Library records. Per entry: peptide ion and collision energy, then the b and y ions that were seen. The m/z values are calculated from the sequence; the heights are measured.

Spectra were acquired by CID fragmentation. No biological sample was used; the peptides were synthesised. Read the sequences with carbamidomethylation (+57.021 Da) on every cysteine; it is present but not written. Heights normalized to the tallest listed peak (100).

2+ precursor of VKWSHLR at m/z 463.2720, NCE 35
[175.119,3] (y1)
[228.171,13] (b2)
[251.145,1] (b4²⁺)
[288.203,3] (y2)
[319.674,1] (b5²⁺)
[349.690,3] (y5²⁺)
[376.216,1] (b6²⁺)
[413.738,30] (y6²⁺)
[414.250,30] (b3)
[425.262,4] (y3)
[501.282,1] (b4)
[512.294,18] (y4)
[638.341,3] (b5)
[698.373,100] (y5)
[751.425,3] (b6)
[826.468,1] (y6)

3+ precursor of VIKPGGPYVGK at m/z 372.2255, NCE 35
[147.113,1] (y1)
[152.105,1] (y3²⁺)
[171.131,1] (b3²⁺)
[204.134,1] (y2)
[213.160,9] (b2)
[276.679,1] (b6²⁺)
[282.163,5] (y5²⁺)
[303.203,2] (y3)
[310.674,1] (y6²⁺)
[325.205,2] (b7²⁺)
[339.184,1] (y7²⁺)
[341.255,1] (b3)
[387.711,9] (y8²⁺)
[406.737,1] (b8²⁺)
[438.307,1] (b4)
[451.758,100] (y9²⁺)
[456.271,1] (b9²⁺)
[466.266,2] (y4)
[484.782,1] (b10²⁺)
[495.329,1] (b5)
[508.300,43] (y10²⁺)
[552.350,2] (b6)
[563.319,1] (y5)
[620.340,1] (y6)
[677.362,1] (y7)
[774.414,13] (y8)
[812.466,1] (b8)
[902.509,1] (y9)

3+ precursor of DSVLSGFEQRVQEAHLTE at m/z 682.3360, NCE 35
[203.066,1] (b2)
[249.108,1] (y2)
[250.129,1] (y4²⁺)
[302.135,8] (b3)
[350.169,1] (y6²⁺)
[362.192,1] (y3)
[414.198,2] (y7²⁺)
[415.219,8] (b4)
[463.733,1] (y8²⁺)
[499.251,2] (y4)
[502.251,5] (b5)
[541.783,5] (y9²⁺)
[559.272,4] (b6)
[560.275,10] (b10²⁺)
[570.288,3] (y5)
[605.812,7] (y10²⁺)
[609.809,13] (b11²⁺)
[670.334,22] (y11²⁺)
[673.839,12] (b12²⁺)
[699.331,4] (y6)
[706.341,2] (b7)
[738.360,3] (b13²⁺)
[743.868,13] (y12²⁺)
[772.379,55] (y13²⁺)
[773.878,9] (b14²⁺)
[815.895,100] (y14²⁺)
[827.389,7] (y7)
[835.383,2] (b8)
[842.408,3] (b15²⁺)
[872.437,91] (y15²⁺)
[898.950,10] (b16²⁺)
[921.971,18] (y16²⁺)
[926.458,2] (y8)
[949.474,49] (b17²⁺)
[963.442,2] (b9)
[965.487,2] (y17²⁺)
[1082.559,1] (y9)
[1119.543,2] (b10)
[1218.611,1] (b11)

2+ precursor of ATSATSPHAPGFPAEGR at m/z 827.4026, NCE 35
[232.140,2] (y2)
[260.124,1] (b3)
[331.161,1] (b4)
[361.183,3] (y3)
[377.180,2] (b8²⁺)
[432.209,3] (b5)
[432.220,3] (y4)
[451.230,2] (y9²⁺)
[461.225,1] (b10²⁺)
[519.759,11] (y10²⁺)
[529.273,52] (y5)
[563.270,1] (b12²⁺)
[568.286,22] (y11²⁺)
[611.796,4] (b13²⁺)
[611.802,4] (y12²⁺)
[616.294,3] (b7)
[647.315,1] (b14²⁺)
[662.326,7] (y13²⁺)
[676.341,8] (y6)
[697.844,9] (y14²⁺)
[733.363,13] (y7)
[741.360,20] (y15²⁺)
[753.353,29] (b8)
[791.884,4] (y16²⁺)
[830.416,22] (y8)
[901.453,56] (y9)
[921.442,2] (b10)
[978.464,5] (b11)
[1038.512,17] (y10)
[1125.532,30] (b12)
[1135.564,100] (y11)
[1222.585,21] (b13)
[1222.596,21] (y12)
[1293.622,2] (b14)
[1323.644,7] (y13)
[1394.681,1] (y14)
[1422.665,12] (b15)
[1479.686,2] (b16)
[1481.713,1] (y15)

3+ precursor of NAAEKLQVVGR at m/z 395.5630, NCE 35
[166.108,1] (y3²⁺)
[175.119,4] (y1)
[186.087,17] (b2)
[232.140,3] (y2)
[257.124,6] (b3)
[279.672,1] (y5²⁺)
[314.177,1] (b6²⁺)
[331.209,5] (y3)
[336.214,1] (y6²⁺)
[378.206,2] (b7²⁺)
[386.167,2] (b4)
[400.261,1] (y7²⁺)
[427.740,2] (b8²⁺)
[430.277,16] (y4)
[464.782,27] (y8²⁺)
[477.274,1] (b9²⁺)
[500.301,100] (y9²⁺)
[514.262,1] (b5)
[535.819,9] (y10²⁺)
[558.336,1] (y5)
[627.346,1] (b6)
[671.420,1] (y6)
[755.405,1] (b7)
[799.515,1] (y7)
[854.473,1] (b8)

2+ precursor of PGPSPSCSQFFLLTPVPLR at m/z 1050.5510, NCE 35
[339.166,7] (b4)
[385.256,24] (y3)
[436.219,2] (b5)
[484.324,3] (y4)
[523.251,3] (b6)
[528.334,1] (y9²⁺)
[581.377,87] (y5)
[601.868,1] (y10²⁺)
[682.425,100] (y6)
[683.282,46] (b7)
[709.414,1] (y12²⁺)
[770.314,3] (b8)
[789.429,1] (y13²⁺)
[795.509,44] (y7)
[832.945,1] (y14²⁺)
[881.471,45] (y15²⁺)
[898.372,9] (b9)
[908.593,33] (y8)
[924.987,3] (y16²⁺)
[1055.661,20] (y9)
[1192.509,10] (b11)
[1202.730,34] (y10)
[1305.593,16] (b12)
[1330.788,16] (y11)
[1417.820,21] (y12)
[1418.677,54] (b13)
[1519.725,15] (b14)
[1577.851,9] (y13)
[1616.778,1] (b15)
[1664.883,6] (y14)
[1715.846,11] (b16)
[1761.936,45] (y15)
[1812.899,1] (b17)
[1848.968,4] (y16)
[1925.983,2] (b18)
[1946.020,1] (y17)

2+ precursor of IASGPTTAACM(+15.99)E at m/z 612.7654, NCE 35
[185.128,1] (b2)
[272.160,1] (b3)
[295.096,39] (y2)
[329.182,5] (b4)
[426.235,2] (b5)
[455.126,100] (y3)
[526.164,66] (y4)
[527.282,28] (b6)
[597.201,67] (y5)
[628.330,18] (b7)
[698.248,43] (y6)
[699.367,52] (b8)
[770.404,50] (b9)
[799.296,4] (y7)
[896.349,12] (y8)
[930.435,42] (b10)
[953.370,1] (y9)
[1040.402,2] (y10)
[1077.470,9] (b11)
[1111.439,1] (y11)

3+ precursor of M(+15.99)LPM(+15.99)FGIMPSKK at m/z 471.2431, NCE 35
[147.113,1] (y1)
[230.150,1] (y4²⁺)
[261.127,7] (b2)
[275.208,1] (y2)
[295.670,2] (y5²⁺)
[358.180,1] (b3)
[362.240,1] (y3)
[380.723,1] (y7²⁺)
[454.257,3] (y8²⁺)
[459.293,13] (y4)
[505.215,2] (b4)
[527.775,3] (y9²⁺)
[576.301,100] (y10²⁺)
[590.333,4] (y5)
[632.843,4] (y11²⁺)
[633.308,4] (b11²⁺)
[652.283,1] (b5)
[703.417,2] (y6)
[709.305,2] (b6)
[760.439,1] (y7)
[822.389,4] (b7)
[907.507,1] (y8)
[953.429,1] (b8)
[1054.542,1] (y9)
[1137.514,1] (b10)

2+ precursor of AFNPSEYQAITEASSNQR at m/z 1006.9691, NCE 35
[303.178,2] (y2)
[333.156,1] (b3)
[417.220,6] (y3)
[430.208,1] (b4)
[503.252,1] (y9²⁺)
[504.252,18] (y4)
[517.241,1] (b5)
[591.284,39] (y5)
[646.283,7] (b6)
[662.322,44] (y6)
[684.331,1] (y12²⁺)
[791.364,29] (y7)
[792.368,13] (y14²⁺)
[809.346,9] (b7)
[840.895,99] (y15²⁺)
[892.412,100] (y8)
[897.916,29] (y16²⁺)
[937.405,18] (b8)
[971.451,4] (y17²⁺)
[1008.442,1] (b9)
[1076.533,42] (y10)
[1121.526,50] (b10)
[1204.592,31] (y11)
[1222.574,13] (b11)
[1351.616,16] (b12)
[1367.655,37] (y12)
[1422.654,24] (b13)
[1496.698,6] (y13)
[1509.686,12] (b14)
[1583.730,2] (y14)
[1596.718,3] (b15)
[1680.782,11] (y15)
[1710.761,2] (b16)
[1794.825,1] (y16)
[1838.819,3] (b17)

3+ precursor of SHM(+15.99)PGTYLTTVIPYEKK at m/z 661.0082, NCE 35
[225.098,19] (b2)
[235.097,1] (b4²⁺)
[275.208,9] (y2)
[284.160,2] (y4²⁺)
[314.131,1] (b6²⁺)
[332.687,2] (y5²⁺)
[372.134,16] (b3)
[389.229,4] (y6²⁺)
[395.663,1] (b7²⁺)
[404.250,3] (y3)
[438.763,5] (y7²⁺)
[452.205,8] (b8²⁺)
[469.186,2] (b4)
[489.287,6] (y8²⁺)
[502.729,9] (b9²⁺)
[526.208,9] (b5)
[539.811,13] (y9²⁺)
[553.253,7] (b10²⁺)
[567.314,7] (y4)
[596.353,8] (y10²⁺)
[602.787,10] (b11²⁺)
[627.255,4] (b6)
[664.366,5] (y5)
[728.408,4] (y12²⁺)
[756.919,4] (y13²⁺)
[777.451,42] (y6)
[789.387,1] (b14²⁺)
[790.319,8] (b7)
[805.445,100] (y14²⁺)
[853.908,4] (b15²⁺)
[876.519,15] (y7)
[878.963,94] (y15²⁺)
[903.403,7] (b8)
[917.956,2] (b16²⁺)
[947.493,2] (y16²⁺)
[977.567,13] (y8)
[1004.451,4] (b9)
[1078.614,11] (y9)
[1105.498,2] (b10)
[1191.698,1] (y10)
[1204.567,3] (b11)
[1317.651,4] (b12)
[1354.762,1] (y11)
[1512.831,1] (y13)

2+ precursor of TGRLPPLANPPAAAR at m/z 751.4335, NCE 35
[246.156,1] (y2)
[315.178,28] (b3)
[317.193,1] (y3)
[368.229,2] (b7²⁺)
[384.212,1] (y8²⁺)
[388.230,3] (y4)
[403.748,3] (b8²⁺)
[428.262,17] (b4)
[440.754,4] (y9²⁺)
[485.283,4] (y5)
[489.280,7] (y10²⁺)
[509.296,4] (b10²⁺)
[525.314,6] (b5)
[537.806,53] (y11²⁺)
[557.822,8] (b11²⁺)
[582.336,43] (y6)
[593.341,8] (b12²⁺)
[594.348,9] (y12²⁺)
[622.367,6] (b6)
[628.859,13] (b13²⁺)
[664.378,15] (b14²⁺)
[672.399,11] (y13²⁺)
[696.379,22] (y7)
[700.910,13] (y14²⁺)
[735.451,18] (b7)
[767.416,14] (y8)
[806.488,13] (b8)
[880.500,7] (y9)
[920.531,54] (b9)
[977.553,17] (y10)
[1017.584,6] (b10)
[1074.605,100] (y11)
[1114.637,3] (b11)
[1185.674,6] (b12)
[1187.690,43] (y12)
[1256.711,6] (b13)
[1327.748,22] (b14)
[1400.812,1] (y14)

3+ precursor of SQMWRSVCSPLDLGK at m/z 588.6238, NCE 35
[204.134,1] (y2)
[216.098,11] (b2)
[273.168,1] (y5²⁺)
[317.218,3] (y3)
[321.695,2] (y6²⁺)
[345.163,1] (b5²⁺)
[347.138,3] (b3)
[365.211,1] (y7²⁺)
[388.679,1] (b6²⁺)
[432.245,1] (y4)
[438.213,8] (b7²⁺)
[445.226,7] (y8²⁺)
[494.760,1] (y9²⁺)
[518.229,8] (b8²⁺)
[533.218,2] (b4)
[538.276,2] (y10²⁺)
[545.329,2] (y5)
[561.745,5] (b9²⁺)
[610.271,1] (b10²⁺)
[616.327,4] (y11²⁺)
[642.382,9] (y6)
[666.813,1] (b11²⁺)
[689.319,2] (b5)
[709.366,29] (y12²⁺)
[724.326,2] (b12²⁺)
[729.414,9] (y7)
[774.887,100] (y13²⁺)
[776.351,22] (b6)
[780.869,1] (b13²⁺)
[809.379,2] (b14²⁺)
[875.419,4] (b7)
[889.445,17] (y8)
[988.513,1] (y9)
[1035.450,1] (b8)
[1075.545,1] (y10)
[1122.482,1] (b9)
[1219.535,1] (b10)
[1231.646,1] (y11)

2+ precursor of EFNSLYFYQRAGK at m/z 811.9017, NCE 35
[275.171,5] (y3)
[277.118,6] (b2)
[391.161,5] (b3)
[431.272,25] (y4)
[435.235,2] (y7²⁺)
[478.193,6] (b4)
[516.767,5] (y8²⁺)
[559.331,25] (y5)
[573.309,21] (y9²⁺)
[591.277,8] (b5)
[616.825,4] (y10²⁺)
[673.846,8] (y11²⁺)
[674.820,47] (b10²⁺)
[710.338,7] (b11²⁺)
[722.394,58] (y6)
[754.341,7] (b6)
[869.463,74] (y7)
[901.409,8] (b7)
[1032.526,100] (y8)
[1064.472,2] (b8)
[1145.610,12] (y9)
[1192.531,5] (b9)
[1232.642,6] (y10)
[1346.685,2] (y11)
[1348.632,7] (b10)
[1419.669,3] (b11)
[1476.691,1] (b12)
[1493.754,1] (y12)